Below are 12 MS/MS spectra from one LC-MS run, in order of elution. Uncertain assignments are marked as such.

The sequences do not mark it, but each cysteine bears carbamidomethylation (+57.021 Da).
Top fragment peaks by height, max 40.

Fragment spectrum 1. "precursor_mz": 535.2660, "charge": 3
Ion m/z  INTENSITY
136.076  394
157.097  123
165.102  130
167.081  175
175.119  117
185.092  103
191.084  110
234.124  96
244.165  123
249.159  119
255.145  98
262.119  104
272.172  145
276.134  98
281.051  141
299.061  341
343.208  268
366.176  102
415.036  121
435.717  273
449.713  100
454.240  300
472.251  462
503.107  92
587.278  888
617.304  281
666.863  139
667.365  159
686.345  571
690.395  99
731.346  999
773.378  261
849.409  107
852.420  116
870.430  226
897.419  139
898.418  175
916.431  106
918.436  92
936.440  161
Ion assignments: none made
Candidate peptides: no confident match

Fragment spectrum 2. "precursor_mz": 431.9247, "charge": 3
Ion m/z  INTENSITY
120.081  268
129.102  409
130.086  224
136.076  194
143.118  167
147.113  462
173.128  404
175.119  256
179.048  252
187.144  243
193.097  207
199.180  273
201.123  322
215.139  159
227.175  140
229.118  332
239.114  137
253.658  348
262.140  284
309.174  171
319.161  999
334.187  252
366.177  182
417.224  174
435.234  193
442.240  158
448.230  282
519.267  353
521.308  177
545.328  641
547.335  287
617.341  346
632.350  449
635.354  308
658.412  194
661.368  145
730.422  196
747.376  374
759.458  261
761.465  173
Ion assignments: none made
Candidate peptides: unidentified

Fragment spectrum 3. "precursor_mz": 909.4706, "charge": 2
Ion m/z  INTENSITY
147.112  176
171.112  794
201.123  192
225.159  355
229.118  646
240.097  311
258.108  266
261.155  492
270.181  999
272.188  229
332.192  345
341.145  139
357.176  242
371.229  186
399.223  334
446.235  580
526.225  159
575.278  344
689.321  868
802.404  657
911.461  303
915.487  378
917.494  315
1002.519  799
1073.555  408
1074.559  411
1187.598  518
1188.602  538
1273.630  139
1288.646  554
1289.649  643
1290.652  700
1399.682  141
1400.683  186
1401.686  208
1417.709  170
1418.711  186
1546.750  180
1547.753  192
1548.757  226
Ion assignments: none made
Candidate peptides: not identified
Part of the spectrum fits: GLVEQTNASLLNENANK/2 at m/z 907.96, with 147.11 (y1) | 171.11 (b2) | 261.16 (y2) | 270.18 (b3) | 332.19 (y3) | 399.22 (b4) | 446.24 (y4) | 575.28 (y5) | 689.32 (y6) | 802.40 (y7) | 915.49 (y8) | 1002.52 (y9) | 1073.56 (y10) | 1187.60 (y11) | 1288.65 (y12)

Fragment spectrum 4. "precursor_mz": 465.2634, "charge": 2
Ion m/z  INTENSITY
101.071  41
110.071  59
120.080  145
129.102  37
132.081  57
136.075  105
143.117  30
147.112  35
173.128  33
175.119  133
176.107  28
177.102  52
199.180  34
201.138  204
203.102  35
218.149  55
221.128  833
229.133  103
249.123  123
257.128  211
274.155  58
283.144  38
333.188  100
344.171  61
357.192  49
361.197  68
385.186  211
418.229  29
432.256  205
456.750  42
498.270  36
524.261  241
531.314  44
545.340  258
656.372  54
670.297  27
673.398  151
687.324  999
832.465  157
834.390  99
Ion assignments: none made
Candidate peptides: unknown

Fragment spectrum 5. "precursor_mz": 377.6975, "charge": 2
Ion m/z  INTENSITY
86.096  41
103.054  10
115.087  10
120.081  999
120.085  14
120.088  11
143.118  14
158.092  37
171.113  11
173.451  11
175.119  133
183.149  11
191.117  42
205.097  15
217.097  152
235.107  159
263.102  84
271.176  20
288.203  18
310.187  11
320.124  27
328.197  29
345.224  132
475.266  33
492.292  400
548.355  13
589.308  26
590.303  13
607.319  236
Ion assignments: none made
Candidate peptides: not identified

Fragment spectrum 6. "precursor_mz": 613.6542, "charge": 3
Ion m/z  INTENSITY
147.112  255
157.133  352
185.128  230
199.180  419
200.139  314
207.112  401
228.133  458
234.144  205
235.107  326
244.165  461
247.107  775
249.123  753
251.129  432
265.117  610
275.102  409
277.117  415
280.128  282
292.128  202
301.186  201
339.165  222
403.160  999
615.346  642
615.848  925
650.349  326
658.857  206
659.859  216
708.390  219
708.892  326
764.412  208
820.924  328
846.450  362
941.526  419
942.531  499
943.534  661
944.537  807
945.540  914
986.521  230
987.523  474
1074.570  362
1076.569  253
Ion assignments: none made
Candidate peptides: unknown

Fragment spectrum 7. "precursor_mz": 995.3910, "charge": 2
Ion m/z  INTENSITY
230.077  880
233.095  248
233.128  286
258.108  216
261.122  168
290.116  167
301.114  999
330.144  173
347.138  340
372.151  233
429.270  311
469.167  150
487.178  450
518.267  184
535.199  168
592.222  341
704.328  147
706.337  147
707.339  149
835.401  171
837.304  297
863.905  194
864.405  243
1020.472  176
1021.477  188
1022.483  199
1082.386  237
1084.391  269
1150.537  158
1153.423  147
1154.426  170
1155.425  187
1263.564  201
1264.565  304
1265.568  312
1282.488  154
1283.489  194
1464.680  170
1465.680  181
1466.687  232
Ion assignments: none made
Candidate peptides: unknown

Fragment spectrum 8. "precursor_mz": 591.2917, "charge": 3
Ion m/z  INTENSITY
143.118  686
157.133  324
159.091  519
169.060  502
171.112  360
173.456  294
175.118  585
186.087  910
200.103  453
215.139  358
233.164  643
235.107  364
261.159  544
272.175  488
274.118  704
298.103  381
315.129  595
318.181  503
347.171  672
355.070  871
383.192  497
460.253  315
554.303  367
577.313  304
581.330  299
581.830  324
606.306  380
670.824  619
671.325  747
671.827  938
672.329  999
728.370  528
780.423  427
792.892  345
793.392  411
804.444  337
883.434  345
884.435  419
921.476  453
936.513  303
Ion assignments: none made
Candidate peptides: no reliable match

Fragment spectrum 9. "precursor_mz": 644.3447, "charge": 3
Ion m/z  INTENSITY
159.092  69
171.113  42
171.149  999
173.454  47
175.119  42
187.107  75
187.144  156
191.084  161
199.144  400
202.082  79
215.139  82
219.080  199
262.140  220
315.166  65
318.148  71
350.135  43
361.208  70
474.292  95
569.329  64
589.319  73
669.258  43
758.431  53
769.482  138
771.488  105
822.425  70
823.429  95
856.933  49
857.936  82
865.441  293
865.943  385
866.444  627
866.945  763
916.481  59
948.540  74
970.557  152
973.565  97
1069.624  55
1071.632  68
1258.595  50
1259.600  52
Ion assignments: none made
Candidate peptides: unidentified

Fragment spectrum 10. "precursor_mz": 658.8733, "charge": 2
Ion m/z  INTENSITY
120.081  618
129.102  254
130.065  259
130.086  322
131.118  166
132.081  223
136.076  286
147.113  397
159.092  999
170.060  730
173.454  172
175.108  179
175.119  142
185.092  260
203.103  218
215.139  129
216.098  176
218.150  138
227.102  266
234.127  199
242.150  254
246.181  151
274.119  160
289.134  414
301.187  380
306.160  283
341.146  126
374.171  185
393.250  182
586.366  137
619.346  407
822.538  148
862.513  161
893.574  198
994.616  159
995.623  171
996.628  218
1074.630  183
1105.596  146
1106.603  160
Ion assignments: none made
Candidate peptides: no peptide assigned

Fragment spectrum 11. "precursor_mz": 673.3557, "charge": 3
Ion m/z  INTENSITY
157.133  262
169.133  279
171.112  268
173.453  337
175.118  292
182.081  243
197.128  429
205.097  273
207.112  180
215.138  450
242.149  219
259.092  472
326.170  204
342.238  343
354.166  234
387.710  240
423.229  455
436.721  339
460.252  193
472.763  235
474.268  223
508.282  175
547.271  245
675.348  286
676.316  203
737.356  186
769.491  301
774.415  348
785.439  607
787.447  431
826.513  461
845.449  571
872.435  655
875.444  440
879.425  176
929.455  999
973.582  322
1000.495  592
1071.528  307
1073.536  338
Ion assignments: none made
Candidate peptides: unknown
Part of the spectrum fits: FGVSAAAAVAVAAGPVEAAEEK/3 at m/z 672.36, with 205.10 (b2) | 547.27 (y5) | 675.35 (b8) | 676.32 (y6) | 774.42 (b9) | 845.45 (b10) | 872.44 (y8) | 929.46 (y9) | 1000.50 (y10) | 1071.53 (y11)

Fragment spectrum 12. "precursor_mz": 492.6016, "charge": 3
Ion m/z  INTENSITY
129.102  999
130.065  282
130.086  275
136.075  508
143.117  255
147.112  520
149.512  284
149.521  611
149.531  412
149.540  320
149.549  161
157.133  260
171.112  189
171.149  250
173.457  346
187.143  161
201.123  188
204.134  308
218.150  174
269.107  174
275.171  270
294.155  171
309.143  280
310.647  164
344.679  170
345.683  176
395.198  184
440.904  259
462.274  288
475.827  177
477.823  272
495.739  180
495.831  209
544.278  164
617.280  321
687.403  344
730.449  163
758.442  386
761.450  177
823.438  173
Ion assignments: none made
Candidate peptides: none found

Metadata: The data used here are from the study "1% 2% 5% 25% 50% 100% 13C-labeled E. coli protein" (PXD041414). The material is from Escherichia coli. E. coli grown in M9 with 12C/13C glucose mixes; TCA-acetone protein extraction, FASP trypsin digestion; UltiMate 3000 nanoLC with Orbitrap Fusion Tribrid, data-dependent acquisition. Sample details: material: cells; medium: M9 minimal medium with glucose; extract: TCA-acetone protein extract, FASP tryptic digest; treatment: 13C-glucose labelling; dose: 5% 13C atom abundance. The peptides result from digestion with trypsin. MS2 spectra: HCD, acquired on Orbitrap Fusion.